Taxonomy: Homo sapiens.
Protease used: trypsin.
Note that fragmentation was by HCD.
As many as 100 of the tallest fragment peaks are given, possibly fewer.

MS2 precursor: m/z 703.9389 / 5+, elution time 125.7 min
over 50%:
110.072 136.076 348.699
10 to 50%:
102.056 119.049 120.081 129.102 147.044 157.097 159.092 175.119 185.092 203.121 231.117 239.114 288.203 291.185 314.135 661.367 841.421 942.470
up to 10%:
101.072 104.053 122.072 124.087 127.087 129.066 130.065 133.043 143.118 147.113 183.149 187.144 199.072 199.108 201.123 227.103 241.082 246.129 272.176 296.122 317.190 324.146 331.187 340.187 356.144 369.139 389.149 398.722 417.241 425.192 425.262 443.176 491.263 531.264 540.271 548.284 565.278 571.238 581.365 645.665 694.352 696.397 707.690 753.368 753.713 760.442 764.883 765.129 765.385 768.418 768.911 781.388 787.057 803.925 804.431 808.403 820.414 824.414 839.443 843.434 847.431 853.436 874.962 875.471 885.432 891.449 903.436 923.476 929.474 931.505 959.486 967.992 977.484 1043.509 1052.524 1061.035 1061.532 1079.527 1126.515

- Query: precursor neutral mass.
  A neutral mass of 3514.658 Da follows from (m/z − 1.00728) × 5.

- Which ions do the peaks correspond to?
  101.072 immonium Q, 102.056 immonium E, 110.072 immonium H, 133.043 immonium C(cam), 157.097 a2, 159.092 immonium W, 175.119 y1, 185.092 b2, 288.203 y2, 291.185 y4^2, 296.122 b3-18, 314.135 b3, 340.187 y5-17^2, 348.699 y5^2, 356.144 internal PEE, 389.149 internal C(+57.02)LD, 425.192 internal THW, 425.262 y3, 443.176 b4, 565.278 y14^3, 571.238 b5, 581.365 y4, 645.665 y16^3, 696.397 y5, 707.690 y17^3, 787.057 y19^3, 847.431 y14^2, 891.449 y22^3, 959.486 y16-17^2, 967.992 y16^2, 1052.524 y17-17^2, 1061.035 y17^2, 1061.532 y17^2 isotope

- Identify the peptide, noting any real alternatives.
  SPEEQC(+57.02)LDVVTHWIQEGEEGRPKDDRHLR [firm]